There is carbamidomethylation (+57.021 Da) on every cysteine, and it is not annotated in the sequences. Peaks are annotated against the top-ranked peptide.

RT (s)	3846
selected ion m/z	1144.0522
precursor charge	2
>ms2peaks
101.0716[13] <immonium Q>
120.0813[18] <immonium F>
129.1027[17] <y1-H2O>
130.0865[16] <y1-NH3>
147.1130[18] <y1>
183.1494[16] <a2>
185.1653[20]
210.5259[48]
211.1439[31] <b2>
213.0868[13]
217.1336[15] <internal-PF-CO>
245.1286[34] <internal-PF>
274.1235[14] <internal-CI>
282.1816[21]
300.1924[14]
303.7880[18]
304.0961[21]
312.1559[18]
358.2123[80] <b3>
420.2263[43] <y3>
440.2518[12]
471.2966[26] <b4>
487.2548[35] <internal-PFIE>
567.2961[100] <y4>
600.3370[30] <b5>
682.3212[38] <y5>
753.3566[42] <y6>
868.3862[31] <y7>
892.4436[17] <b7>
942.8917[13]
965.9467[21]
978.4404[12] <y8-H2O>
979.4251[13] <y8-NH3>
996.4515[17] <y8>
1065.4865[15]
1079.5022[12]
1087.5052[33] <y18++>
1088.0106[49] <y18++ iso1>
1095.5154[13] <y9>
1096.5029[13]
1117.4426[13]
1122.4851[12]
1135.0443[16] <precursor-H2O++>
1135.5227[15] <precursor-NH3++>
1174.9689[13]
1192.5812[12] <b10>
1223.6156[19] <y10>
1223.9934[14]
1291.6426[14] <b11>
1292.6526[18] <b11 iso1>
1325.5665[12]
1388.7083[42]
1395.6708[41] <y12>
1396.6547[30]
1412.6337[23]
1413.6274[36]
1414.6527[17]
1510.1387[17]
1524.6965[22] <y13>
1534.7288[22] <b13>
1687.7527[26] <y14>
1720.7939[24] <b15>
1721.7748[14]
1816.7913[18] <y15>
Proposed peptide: LPFIEYEGDKVQDAN(deam)FCIK
Conf.: 0.99
Theoretical neutral mass: 2286.0878 Da
Precursor mass error: +0.9 ppm

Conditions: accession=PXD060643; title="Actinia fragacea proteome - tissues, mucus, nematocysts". The sample analysed here came from Actinia fragacea. Experimental condition: extract: SDT buffer protein extract, trypsin digest. Proteins were cut into peptides with trypsin. Fragmentation: HCD; instrument: Q Exactive HF.